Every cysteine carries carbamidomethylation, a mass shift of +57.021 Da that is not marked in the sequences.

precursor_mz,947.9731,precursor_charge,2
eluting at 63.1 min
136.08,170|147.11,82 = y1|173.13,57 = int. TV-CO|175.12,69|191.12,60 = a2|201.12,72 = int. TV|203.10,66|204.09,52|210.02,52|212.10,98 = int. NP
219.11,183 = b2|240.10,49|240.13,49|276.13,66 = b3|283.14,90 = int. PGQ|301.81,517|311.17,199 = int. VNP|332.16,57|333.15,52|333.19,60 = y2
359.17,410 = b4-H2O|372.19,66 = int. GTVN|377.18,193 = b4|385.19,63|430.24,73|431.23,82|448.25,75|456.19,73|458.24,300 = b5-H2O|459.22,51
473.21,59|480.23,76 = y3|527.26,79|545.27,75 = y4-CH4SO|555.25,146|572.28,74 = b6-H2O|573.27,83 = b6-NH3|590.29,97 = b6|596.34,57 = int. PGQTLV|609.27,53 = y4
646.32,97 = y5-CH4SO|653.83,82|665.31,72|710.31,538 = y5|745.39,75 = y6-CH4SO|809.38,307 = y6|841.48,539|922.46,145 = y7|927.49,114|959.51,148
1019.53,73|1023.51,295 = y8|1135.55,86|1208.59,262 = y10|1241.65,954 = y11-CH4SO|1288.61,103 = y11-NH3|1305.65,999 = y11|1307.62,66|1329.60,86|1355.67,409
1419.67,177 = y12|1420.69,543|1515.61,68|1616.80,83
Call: FAGTVNPGQTLVTEM[+15.9949]WK
ID confidence: 99%
Also possible: none found
Mods: oxidation on M15 | Calculated monoisotopic mass: 1893.9295 Da | Intensity explained: 60% | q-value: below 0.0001 | Organism: Sordaria macrospora | Order taken from the database: F1-A2, G8-Q9

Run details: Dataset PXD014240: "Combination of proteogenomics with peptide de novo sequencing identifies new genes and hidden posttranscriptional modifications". Material from Sordaria macrospora was analysed. Recorded for this sample: strain: R19027 (wild type); genotype: wild type; genome: PRJNA391581; material: mycelium; time: 7 days; medium: BMM liquid medium; method: trypsin digestion, pH 8. Cleavage enzyme: trypsin.